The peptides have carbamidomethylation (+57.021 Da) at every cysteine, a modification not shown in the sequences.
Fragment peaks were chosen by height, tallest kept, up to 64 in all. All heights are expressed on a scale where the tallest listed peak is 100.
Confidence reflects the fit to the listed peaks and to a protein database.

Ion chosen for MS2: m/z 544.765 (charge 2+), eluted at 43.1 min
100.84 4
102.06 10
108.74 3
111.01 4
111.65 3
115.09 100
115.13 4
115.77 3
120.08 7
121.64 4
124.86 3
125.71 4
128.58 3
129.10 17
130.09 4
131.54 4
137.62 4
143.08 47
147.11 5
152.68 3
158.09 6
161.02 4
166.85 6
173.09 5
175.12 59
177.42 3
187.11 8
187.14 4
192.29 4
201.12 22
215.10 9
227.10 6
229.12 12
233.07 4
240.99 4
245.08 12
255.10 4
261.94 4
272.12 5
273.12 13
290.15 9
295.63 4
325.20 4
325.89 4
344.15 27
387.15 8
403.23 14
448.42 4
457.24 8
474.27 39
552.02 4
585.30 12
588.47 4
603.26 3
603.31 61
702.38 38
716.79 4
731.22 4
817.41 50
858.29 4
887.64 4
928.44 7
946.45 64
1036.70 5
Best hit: (carb)-VEDVEALDR (confident)
Formula: C44H73N13O19
Bonds covered: 8 of 8
Source protein: Glycogen phosphorylase, brain form (PYGB, P11216)
Location: 716-724
Precursor neutral mass: 1087.515 Da
Order not shown by the fragments: none
Matched peaks:
* 175.12 = y_1 +R
* 290.15 = y_2 +D
* 403.23 = y_3 +L
* 474.27 = y_4 +A
* 603.31 = y_5 +E
* 702.38 = y_6 +V
* 817.41 = y_7 +D
* 946.45 = y_8 +E
* 143.08 = b_1 +(carb)-V
* 272.12 = b_2 +E
* 387.15 = b_3 +D
* 158.09 = y_1-NH3
* 273.12 = y_2-NH3
* 457.24 = y_4-NH3
* 585.30 = y_5-H2O
* 928.44 = y_8-H2O
* 115.09 = a_1
* 187.11 = DV-CO internal
* 201.12 = VE-CO internal
* 215.10 = DV internal
* 229.12 = VE internal
* 245.08 = ED internal
* 344.15 = EDV internal
* 102.06 = imm. E

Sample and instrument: Organism: Homo sapiens. Conditions of this sample: clinical group: histologically normal; time: adult; material: adrenal gland; extract: basic reversed-phase peptide fractionation; method: basic reversed-phase fractionation, LTQ Orbitrap Velos; fraction: 30. Protein cleavage by trypsin. Dissociation method: HCD.